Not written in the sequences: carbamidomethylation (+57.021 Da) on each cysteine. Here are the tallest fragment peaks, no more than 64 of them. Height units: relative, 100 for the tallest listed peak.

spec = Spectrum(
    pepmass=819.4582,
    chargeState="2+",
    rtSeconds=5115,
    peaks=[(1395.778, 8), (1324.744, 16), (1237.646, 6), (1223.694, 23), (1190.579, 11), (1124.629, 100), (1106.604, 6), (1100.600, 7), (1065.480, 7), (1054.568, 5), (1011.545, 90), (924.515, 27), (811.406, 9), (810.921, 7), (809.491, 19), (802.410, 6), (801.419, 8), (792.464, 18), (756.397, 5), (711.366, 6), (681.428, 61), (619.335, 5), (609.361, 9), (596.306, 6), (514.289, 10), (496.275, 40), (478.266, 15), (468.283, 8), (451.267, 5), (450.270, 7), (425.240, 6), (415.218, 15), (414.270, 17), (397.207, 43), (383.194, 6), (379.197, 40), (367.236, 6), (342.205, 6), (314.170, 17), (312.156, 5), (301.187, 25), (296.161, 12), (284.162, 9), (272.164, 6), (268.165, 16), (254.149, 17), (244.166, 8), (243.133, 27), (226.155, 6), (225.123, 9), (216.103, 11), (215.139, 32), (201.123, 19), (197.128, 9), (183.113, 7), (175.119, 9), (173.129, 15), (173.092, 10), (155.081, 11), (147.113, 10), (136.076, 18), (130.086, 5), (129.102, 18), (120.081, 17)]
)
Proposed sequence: ELATVLSDQPGLLGPK (prob. 99%)
Modifications: none; Chemical formula: C73H124N18O24; Calculated monoisotopic mass: 1636.9036 Da; Precursor error: -1.1 ppm; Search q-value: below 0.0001; Protein's organism: Mus musculus
Fragment matches: 1124.629 y11 | 1011.545 y10 | 681.428 y7 | 397.207 b4-18 | 496.275 b5-18 | 215.139 a2 | 924.515 y9 | 243.133 b2 | 301.187 y3 | 1223.694 y12 | 809.491 y8 | 201.123 internal TV | 792.464 y8-17 | 129.102 y1-18 | 314.170 b3 | 414.270 y4 | 1324.744 y13 | 268.165 internal PGL | 415.218 b4 | 173.129 internal TV-28 | 296.161 b3-18 | 155.081 internal PG | 514.289 b5 | 147.113 y1 | 173.092 internal AT | 225.123 b2-18 | 284.162 y3-17 | 609.361 b6-18 | 1395.778 y14 | 244.166 y2 | 183.113 internal TV-18 | 226.155 y2-18 | 130.086 y1-17

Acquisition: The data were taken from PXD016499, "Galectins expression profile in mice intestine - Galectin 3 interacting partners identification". The sample was sourced from Mus musculus. Conditions of this sample: strain: C57BL/6; material: jejunum enterocytes. Cleaved with trypsin. Dissociation method: HCD.